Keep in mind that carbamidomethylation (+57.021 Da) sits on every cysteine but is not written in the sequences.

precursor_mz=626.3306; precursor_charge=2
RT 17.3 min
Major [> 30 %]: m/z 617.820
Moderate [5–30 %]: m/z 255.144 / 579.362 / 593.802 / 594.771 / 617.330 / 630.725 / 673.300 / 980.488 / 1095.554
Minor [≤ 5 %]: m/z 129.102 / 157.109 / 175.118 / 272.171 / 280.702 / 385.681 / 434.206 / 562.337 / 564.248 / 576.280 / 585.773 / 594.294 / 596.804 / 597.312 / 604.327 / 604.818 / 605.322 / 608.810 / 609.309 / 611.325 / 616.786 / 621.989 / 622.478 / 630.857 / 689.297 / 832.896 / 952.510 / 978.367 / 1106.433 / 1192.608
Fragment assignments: 175.118: y1 +R, 272.171: y2 +P, 579.362: y5 +PPL, 1095.554: y10, 673.300: b6, 385.681: b7^2 +P, 434.206: b8^2 +P, 980.488: b9 +L, 157.109: y1-H2O, 255.144: y2-NH3, 562.337: y5-NH3, 617.330: precursor-H2O^2, 617.820: precursor-NH3^2
Candidates: {"RNSNSNPPLPR": 0.99}
Modifications: none
Elemental formula: C51H86N20O17
Monoisotopic mass: 1250.6480 Da
Mass error: -1.1 ppm
Bond coverage: 6 of 10
Observed mass: 1250.647 Da

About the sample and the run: The sample: run type: standard. Fragmentation by HCD. Sample: chemically synthesised peptides.